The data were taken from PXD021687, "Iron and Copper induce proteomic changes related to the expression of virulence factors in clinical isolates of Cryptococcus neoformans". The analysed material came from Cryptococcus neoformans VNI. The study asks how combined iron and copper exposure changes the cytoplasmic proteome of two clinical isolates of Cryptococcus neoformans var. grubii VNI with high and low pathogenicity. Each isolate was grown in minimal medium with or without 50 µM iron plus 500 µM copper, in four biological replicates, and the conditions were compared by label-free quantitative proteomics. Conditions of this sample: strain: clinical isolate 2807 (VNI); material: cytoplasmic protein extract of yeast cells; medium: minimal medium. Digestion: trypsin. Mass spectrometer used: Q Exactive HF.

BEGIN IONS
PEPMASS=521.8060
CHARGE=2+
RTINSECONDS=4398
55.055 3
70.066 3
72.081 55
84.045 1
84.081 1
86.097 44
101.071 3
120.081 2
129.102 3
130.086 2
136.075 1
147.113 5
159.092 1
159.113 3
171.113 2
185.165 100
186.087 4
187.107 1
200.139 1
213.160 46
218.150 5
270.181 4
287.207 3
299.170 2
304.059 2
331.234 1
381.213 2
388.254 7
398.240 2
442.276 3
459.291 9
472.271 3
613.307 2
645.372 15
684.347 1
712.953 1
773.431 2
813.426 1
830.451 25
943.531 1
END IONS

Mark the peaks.
y1 147.113; y2 218.150; y3 331.234; y4 388.254; y5 459.291; y6 645.372; y7 773.431; y8 830.451; y9 943.531; y9(2+) 472.271; b2 213.160; b3 270.181; b4 398.240; y1-H2O 129.102; y1-NH3 130.086; y2-H2O 200.139; y8-NH3 813.426; b4-NH3 381.213; a2 185.165; int. LG 171.113; int. GQ 186.087; int. LGQ 299.170; Imm-V 72.081; Imm-Q-NH3 84.045; Imm-K-NH3 84.081; Imm-L/I 86.097; Imm-Q 101.071; Imm-W 159.092

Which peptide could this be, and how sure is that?
VLGQWAGLAK (near certain)

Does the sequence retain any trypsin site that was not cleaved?
There are none.

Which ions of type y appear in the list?
y1, y2, y3, y4, y5, y6, y7, y8 and y9.

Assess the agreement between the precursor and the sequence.
Calc. m/z 521.8058, error +0.3 ppm.

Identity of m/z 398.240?
Ion: b4. m/z: 398.240. Corresponds to the first 4 residues (VLGQ), charge 1+.